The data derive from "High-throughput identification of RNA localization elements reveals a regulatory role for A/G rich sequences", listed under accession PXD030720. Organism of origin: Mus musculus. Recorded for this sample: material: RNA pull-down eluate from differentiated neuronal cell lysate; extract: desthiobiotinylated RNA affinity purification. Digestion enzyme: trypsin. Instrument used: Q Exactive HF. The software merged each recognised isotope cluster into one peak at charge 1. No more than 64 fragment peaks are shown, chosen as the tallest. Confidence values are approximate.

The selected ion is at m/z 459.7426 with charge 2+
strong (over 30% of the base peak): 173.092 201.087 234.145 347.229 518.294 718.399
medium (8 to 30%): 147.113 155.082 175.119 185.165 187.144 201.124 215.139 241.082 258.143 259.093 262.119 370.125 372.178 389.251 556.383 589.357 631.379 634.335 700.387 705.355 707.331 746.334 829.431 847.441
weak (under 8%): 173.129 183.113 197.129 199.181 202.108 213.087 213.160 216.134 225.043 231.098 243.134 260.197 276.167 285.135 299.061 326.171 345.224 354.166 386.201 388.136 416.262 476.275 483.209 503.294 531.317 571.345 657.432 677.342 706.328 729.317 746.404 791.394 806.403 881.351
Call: AEEELLSK
Confidence in the match: firm, 99%
PTMs: none
Monoisotopic mass: 917.4706 Da
Intensity explained: 61%
Bonds covered: 6 of 7
From protein: MAP7 domain-containing protein 2 (Map7d2, A2AG50)
Protein positions: 525-532
Protein's organism: Mus musculus
Observed mass: 917.471 Da
Matched peaks:
147.11 y(1)
173.09 a(2)
173.13 internal-LS-CO
183.11 internal-LS-H2O
201.09 b(2)
201.12 internal-LS
215.14 internal-EL-CO
216.13 y(2)-H2O
231.10 internal-EE-CO
234.15 y(2)
241.08 internal-EE-H2O
243.13 internal-EL
259.09 internal-EE
347.23 y(3)
354.17 internal-EEL-H2O
370.13 internal-EEE-H2O
372.18 internal-EEL
388.14 internal-EEE
571.35 y(5)-H2O
589.36 y(5)
700.39 y(6)-H2O
718.40 y(6)
829.43 y(7)-H2O
847.44 y(7)